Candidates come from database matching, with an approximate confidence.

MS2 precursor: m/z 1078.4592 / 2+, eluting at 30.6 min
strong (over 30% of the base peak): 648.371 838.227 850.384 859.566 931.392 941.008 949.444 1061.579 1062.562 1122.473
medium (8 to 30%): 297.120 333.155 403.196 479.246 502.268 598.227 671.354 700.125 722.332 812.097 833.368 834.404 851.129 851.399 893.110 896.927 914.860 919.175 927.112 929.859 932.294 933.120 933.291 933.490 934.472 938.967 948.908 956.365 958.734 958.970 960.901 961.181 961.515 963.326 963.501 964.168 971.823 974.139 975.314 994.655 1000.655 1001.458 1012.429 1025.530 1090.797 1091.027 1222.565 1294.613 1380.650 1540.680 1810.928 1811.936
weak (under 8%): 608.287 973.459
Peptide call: EGQWDC(+57.02)SAC(+57.02)LVQNEGSSTK
Confidence in the match: 0.99
Modifications: carbamidomethylation on C6 and carbamidomethylation on C9 | Calculated monoisotopic mass: 2154.8946 Da | Share of listed intensity explained: 23% | Bonds covered: 9 of 18 | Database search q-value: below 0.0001 | Protein's organism: Homo sapiens | Observed mass: 2154.904 Da | Residues the ladder does not order: E1-D5, S7-A8, G15-K19
Fragment matches:
b(3)-H2O: 297.120
y(5): 479.246
b(5)-H2O: 598.227
y(6): 608.287
y(7): 722.332
y(8)-NH3: 833.368
y(8): 850.384
y(9): 949.444
y(10): 1062.562
y(11): 1222.565
y(13): 1380.650
y(14): 1540.680

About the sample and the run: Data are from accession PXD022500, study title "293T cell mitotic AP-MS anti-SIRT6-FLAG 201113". The sample was prepared from Homo sapiens. Experimental condition: strain: HEK293T; material: cells; treatment: paclitaxel (mitotic arrest); time: mitosis; medium: DMEM with 10% fetal bovine serum; extract: anti-FLAG immunoprecipitation, in-gel digest. The proteins underwent trypsin digestion. Instrument = Q Exactive HF; fragmentation = HCD.